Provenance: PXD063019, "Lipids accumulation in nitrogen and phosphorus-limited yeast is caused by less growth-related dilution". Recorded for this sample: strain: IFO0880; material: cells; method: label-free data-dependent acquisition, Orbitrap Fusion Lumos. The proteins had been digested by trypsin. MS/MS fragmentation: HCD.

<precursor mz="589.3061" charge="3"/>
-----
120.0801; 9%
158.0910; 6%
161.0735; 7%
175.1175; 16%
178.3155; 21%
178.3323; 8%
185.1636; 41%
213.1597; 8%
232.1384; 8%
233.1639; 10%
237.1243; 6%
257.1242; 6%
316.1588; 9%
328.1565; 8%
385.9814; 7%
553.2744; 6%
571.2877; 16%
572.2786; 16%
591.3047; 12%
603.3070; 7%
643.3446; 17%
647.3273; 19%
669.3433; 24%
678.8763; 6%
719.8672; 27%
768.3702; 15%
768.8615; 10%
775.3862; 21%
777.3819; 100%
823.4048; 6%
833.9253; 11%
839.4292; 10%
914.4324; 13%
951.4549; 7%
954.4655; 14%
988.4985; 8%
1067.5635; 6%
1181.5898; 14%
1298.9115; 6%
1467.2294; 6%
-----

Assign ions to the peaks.
ion	m/z
y1-NH3	158.0910
y1	175.1175
a2	185.1636
b2	213.1597
y2	232.1384
y10++	591.3047
y5	603.3070
y12++	669.3433
y13++	719.8672
y14-H2O++	768.3702
y14-NH3++	768.8615
y14++	777.3819
y15++	833.9253
y7	839.4292
y8	954.4655
y9	1067.5635
y10	1181.5898

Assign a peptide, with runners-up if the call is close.
#1 VIDTGVNIDHVELEGR, probability 99%